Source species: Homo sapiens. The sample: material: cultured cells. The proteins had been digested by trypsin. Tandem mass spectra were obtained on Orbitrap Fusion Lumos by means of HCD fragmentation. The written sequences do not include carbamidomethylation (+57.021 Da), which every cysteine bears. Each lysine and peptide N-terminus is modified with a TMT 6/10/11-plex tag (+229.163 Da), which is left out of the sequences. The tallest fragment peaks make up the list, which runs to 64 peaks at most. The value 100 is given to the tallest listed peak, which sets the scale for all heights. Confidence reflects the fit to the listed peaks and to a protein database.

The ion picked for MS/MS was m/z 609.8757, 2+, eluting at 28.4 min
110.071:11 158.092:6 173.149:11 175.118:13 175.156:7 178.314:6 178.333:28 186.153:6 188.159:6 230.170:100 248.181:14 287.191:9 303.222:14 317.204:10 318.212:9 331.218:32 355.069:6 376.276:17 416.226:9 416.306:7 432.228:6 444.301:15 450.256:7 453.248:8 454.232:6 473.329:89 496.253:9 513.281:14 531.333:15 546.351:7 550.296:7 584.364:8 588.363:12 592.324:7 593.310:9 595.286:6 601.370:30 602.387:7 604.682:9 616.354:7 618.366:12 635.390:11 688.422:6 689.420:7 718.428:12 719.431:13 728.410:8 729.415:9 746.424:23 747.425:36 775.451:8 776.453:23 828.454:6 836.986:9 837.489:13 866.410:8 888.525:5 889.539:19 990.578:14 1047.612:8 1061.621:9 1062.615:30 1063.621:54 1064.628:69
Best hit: TLSSQPK - near certain
Elemental formula: C48[13C]8H97N11[15N]2O16
Monoisotopic mass: 1217.7385 Da
Share of listed intensity explained: 36%
Bonds covered: 6 of 6
Species: Homo sapiens
Measured neutral mass: 1217.737 Da
Stretches of unproven order: none
Peak identities:
110.071 11 unassigned
158.092 6 unassigned
173.149 11 unassigned
175.118 13 unassigned
175.156 7 unassigned
178.314 6 unassigned
178.333 28 unassigned
186.153 6 unassigned
188.159 6 unassigned
230.170 100 intact tag
248.181 14 unassigned
287.191 9 unassigned
303.222 14 a(1)
317.204 10 unassigned
318.212 9 unassigned
331.218 32 b(1)
355.069 6 unassigned
376.276 17 y(1)
416.226 9 unassigned
416.306 7 a(2)
432.228 6 unassigned
444.301 15 b(2)
450.256 7 unassigned
453.248 8 unassigned
454.232 6 unassigned
473.329 89 y(2)
496.253 9 unassigned
513.281 14 unassigned
531.333 15 b(3)
546.351 7 unassigned
550.296 7 unassigned
584.364 8 y(3)-NH3
588.363 12 unassigned
592.324 7 unassigned
593.310 9 unassigned
595.286 6 unassigned
601.370 30 unassigned
602.387 7 unassigned
604.682 9 unassigned
616.354 7 unassigned
618.366 12 b(4)
635.390 11 unassigned
688.422 6 y(4)
689.420 7 unassigned
718.428 12 a(5)
719.431 13 unassigned
728.410 8 b(5)-H2O
729.415 9 unassigned
746.424 23 b(5)
747.425 36 unassigned
775.451 8 y(5)
776.453 23 unassigned
828.454 6 unassigned
836.986 9 unassigned
837.489 13 unassigned
866.410 8 unassigned
888.525 5 unassigned
889.539 19 unassigned
990.578 14 unassigned
1047.612 8 unassigned
1061.621 9 unassigned
1062.615 30 unassigned
1063.621 54 unassigned
1064.628 69 unassigned